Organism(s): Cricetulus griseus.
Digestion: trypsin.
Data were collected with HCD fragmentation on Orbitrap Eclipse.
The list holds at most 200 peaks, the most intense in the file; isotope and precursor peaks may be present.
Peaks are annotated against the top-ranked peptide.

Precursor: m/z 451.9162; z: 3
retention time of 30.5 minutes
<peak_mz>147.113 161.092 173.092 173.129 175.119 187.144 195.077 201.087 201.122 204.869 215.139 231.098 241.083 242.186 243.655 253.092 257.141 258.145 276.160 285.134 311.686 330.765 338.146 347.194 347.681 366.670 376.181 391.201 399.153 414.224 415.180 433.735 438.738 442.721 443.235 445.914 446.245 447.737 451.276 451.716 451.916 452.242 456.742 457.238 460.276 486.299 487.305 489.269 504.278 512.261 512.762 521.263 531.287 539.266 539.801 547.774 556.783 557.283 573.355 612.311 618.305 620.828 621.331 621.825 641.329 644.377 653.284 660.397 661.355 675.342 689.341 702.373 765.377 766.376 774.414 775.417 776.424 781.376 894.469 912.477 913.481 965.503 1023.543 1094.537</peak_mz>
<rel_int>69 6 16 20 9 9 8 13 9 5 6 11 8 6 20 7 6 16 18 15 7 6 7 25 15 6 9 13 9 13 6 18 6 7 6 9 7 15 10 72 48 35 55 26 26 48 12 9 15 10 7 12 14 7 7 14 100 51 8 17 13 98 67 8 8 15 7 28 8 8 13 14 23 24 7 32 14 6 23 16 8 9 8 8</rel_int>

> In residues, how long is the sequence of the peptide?
The peptide has 12 residues.

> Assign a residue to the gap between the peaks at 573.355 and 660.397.
Between the peaks lies a gap of 87.042, matching serine (S), for which the residue mass is 87.032.

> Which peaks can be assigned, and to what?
{"147.113": "y1 +K", "276.160": "y2 +E", "347.194": "y3 +A", "460.276": "y4 +L", "573.355": "y5 +L", "660.397": "y6 +S", "775.417": "y7 +D", "912.477": "y8 +H", "456.742": "y8++", "521.263": "y9++ +E", "556.783": "y10++ +A", "620.828": "y11++ +K", "414.224": "y11+++", "242.186": "b2 +LK", "347.681": "b6++", "781.376": "b7 +S", "391.201": "b7++", "894.469": "b8 +L", "447.737": "b8++", "504.278": "b9++ +L", "539.801": "b10++ +A", "258.145": "y2-H2O", "512.261": "y9-H2O++", "1094.537": "y10-H2O", "547.774": "y10-H2O++", "612.311": "y11-NH3++", "438.738": "b8-H2O++", "531.287": "b10-NH3++", "445.914": "parent-H2O+++", "451.916": "parent+++", "173.092": "AE-CO internal", "173.129": "SL-CO internal", "201.087": "AE internal", "201.122": "SL internal", "253.092": "HD internal", "338.146": "AEH internal", "446.245": "parent-H2O+++ 13C", "512.762": "y9-H2O++ 13C", "557.283": "y10++ 13C", "621.331": "y11++ 13C", "776.424": "y7 13C", "913.481": "y8 13C"}

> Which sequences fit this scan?
LKAEHDSLLAEK (0.99)